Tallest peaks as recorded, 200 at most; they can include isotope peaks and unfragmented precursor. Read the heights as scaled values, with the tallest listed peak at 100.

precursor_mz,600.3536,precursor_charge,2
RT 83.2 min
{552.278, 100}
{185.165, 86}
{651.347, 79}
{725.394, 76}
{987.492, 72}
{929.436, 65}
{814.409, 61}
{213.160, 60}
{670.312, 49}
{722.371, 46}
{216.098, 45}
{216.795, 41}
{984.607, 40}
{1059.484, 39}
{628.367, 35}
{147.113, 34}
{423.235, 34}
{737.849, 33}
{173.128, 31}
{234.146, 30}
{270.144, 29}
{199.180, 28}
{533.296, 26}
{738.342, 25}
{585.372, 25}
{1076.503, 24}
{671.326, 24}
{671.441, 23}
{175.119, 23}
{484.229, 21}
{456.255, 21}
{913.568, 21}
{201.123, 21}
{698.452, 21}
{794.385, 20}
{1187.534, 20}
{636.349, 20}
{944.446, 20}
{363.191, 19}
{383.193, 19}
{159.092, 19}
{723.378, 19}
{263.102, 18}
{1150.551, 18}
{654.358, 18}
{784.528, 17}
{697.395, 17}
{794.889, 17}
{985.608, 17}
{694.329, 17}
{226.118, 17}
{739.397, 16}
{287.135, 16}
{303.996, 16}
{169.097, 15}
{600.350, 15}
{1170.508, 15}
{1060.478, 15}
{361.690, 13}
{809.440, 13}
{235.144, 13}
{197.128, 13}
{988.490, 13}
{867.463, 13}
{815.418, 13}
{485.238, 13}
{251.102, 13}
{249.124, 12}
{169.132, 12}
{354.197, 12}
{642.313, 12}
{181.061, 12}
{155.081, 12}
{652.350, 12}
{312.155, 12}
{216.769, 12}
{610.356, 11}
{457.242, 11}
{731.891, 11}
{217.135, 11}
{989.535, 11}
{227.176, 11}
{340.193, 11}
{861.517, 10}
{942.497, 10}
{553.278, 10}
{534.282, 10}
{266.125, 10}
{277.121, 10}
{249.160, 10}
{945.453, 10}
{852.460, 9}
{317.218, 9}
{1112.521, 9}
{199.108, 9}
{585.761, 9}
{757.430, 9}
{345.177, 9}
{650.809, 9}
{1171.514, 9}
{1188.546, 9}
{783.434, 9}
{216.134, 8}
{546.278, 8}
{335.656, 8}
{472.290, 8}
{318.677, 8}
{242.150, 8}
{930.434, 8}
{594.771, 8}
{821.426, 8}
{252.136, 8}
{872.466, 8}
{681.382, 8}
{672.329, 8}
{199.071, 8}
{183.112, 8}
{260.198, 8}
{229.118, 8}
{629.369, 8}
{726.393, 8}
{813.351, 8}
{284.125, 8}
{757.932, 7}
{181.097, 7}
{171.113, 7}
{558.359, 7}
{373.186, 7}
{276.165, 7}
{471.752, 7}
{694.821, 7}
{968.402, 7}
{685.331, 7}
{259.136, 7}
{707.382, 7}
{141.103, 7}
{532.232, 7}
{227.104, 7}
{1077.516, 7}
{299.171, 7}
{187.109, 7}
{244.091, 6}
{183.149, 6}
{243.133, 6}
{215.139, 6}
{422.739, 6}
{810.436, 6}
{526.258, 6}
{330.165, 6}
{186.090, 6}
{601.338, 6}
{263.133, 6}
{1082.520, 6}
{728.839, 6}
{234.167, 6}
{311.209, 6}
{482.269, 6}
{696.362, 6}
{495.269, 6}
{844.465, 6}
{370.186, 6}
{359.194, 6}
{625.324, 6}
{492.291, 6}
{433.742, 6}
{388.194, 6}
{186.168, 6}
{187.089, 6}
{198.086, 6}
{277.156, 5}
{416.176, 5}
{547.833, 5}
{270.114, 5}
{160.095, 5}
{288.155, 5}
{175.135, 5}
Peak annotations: b2 at 216.098 | y9 at 984.607 | y1 at 147.113 | y6 at 671.441 | y8 at 913.568 | y7 at 784.528 | y9 13C at 985.608 | b3 at 287.135 | parent++ at 600.350 | b2-NH3 at 199.071 | y2 at 260.198 | y5 at 558.359 | a3 at 259.136 | b6-NH3 at 625.324 | b2-H2O at 198.086 | b4 at 416.176 | y10-H2O++ at 547.833
Leading candidate: SQAEIINAILK
Confidence: fairly high, 90%
Mods: none; Formula: C53H94N14O17; Intensity explained: 10%; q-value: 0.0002; Source protein: HEAT repeat containing 3 (HEATR3, A0AAA9S0G4); Residues: 267-277; Taxon: Bos taurus; Measured neutral mass: 1198.693 Da; Order not shown by the fragments: S1-Q2, N7-I9
Looks chimeric with: GRELPTAFDYVEFTR [z=3] - y1 at 175.119 | y2 at 276.165 | y3 at 423.235 | b4 at 456.255 | y4 at 552.278 | y5 at 651.347 | b6 at 654.358 | b7 at 725.394 | y6 at 814.409 | b8 at 872.466 | y7 at 929.436 | b9 at 987.492 | y8 at 1076.503 | b10 at 1150.551

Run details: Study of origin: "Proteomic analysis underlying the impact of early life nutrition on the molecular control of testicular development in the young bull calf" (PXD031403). Species sampled: Bos taurus. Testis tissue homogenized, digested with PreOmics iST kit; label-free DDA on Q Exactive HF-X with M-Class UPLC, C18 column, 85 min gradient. Recorded for this sample: material: testes parenchyma. Proteins were cut into peptides with trypsin. MS/MS fragmentation: HCD.